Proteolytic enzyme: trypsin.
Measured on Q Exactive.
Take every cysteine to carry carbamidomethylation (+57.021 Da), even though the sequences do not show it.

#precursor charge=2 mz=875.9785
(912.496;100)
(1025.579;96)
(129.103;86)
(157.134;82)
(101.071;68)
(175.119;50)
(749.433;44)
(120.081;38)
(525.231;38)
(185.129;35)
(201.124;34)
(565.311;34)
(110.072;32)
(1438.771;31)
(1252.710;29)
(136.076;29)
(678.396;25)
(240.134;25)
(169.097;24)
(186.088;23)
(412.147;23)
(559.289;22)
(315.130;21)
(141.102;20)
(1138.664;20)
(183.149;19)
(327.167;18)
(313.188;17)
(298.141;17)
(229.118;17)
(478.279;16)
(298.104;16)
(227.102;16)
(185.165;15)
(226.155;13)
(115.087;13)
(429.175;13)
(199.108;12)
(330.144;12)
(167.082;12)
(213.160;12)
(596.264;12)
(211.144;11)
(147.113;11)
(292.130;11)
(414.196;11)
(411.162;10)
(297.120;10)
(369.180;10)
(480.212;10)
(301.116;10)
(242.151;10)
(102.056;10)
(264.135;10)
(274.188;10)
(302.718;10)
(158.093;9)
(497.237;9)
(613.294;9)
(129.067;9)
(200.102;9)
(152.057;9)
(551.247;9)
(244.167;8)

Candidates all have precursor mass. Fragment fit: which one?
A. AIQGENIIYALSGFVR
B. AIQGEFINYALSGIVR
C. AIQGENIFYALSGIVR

A - AIQGENIIYALSGFVR.

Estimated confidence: confident
Fragment ions: 101.071 Q immonium | 102.056 E immonium | 120.081 F immonium | 136.076 Y immonium | 157.134 a2 | 158.093 y1-NH3 | 175.119 y1 | 185.129 b2 | 186.088 internal QG | 201.124 internal LS | 242.151 internal IQ | 274.188 y2 | 292.130 internal SGF | 297.120 internal QGE-H2O | 301.116 internal GEN | 313.188 b3 | 315.130 internal QGE | 414.196 internal GENI | 429.175 internal QGEN | 478.279 y4 | 565.311 y5 | 596.264 b6-NH3 | 613.294 b6 | 678.396 y6 | 749.433 y7 | 912.496 y8 | 1025.579 y9 | 1138.664 y10 | 1252.710 y11 | 1438.771 y13